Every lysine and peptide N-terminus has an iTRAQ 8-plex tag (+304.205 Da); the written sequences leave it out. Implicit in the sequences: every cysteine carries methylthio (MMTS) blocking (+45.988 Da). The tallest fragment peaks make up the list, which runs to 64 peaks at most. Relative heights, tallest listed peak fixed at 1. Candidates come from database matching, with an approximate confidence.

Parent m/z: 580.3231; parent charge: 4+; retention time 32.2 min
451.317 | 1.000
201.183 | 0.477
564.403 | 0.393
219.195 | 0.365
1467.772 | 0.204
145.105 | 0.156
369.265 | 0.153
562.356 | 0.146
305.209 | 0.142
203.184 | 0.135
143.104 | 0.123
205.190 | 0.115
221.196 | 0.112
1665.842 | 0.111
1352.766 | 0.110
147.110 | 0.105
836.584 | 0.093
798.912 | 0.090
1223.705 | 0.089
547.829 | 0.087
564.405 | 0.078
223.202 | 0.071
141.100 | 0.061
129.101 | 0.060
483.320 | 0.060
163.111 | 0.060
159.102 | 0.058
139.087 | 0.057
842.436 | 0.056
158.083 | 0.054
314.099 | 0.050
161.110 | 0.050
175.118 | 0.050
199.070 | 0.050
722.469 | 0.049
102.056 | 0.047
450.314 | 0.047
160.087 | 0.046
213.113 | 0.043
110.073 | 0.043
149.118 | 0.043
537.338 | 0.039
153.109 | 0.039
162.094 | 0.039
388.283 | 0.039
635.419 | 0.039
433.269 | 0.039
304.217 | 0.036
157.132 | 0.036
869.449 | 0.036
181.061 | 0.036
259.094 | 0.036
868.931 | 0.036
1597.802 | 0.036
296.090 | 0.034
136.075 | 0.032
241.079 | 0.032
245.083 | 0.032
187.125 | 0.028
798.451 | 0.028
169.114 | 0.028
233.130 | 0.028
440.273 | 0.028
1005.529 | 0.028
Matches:
#1 KVEEEEDESALK	99%
Monoisotopic mass: 2317.2781 Da | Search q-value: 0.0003 | Taxon: Homo sapiens | Neutral mass: 2317.263 Da | Residues the ladder does not order: none
Ion assignments: immonium E = 102.06, internal-EE = 259.09, b1^2 = 369.27, y1 = 451.32, b3^2 = 483.32, b4^2 = 547.83, y2 = 564.40, y4 = 722.47, b8^2 = 798.91, b2 = 836.58, b9^2 = 842.44, b10-18^2 = 868.93, b10-17^2 = 869.45, b5 = 1223.71, b6 = 1352.77, b7 = 1467.77, b9-18 = 1665.84

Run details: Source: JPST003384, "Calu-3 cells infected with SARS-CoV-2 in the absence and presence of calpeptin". Material from Homo sapiens was analysed. Recorded for this sample: strain: Calu-3; material: cells. Digestion enzyme: trypsin. The data come from TripleTOF 5600.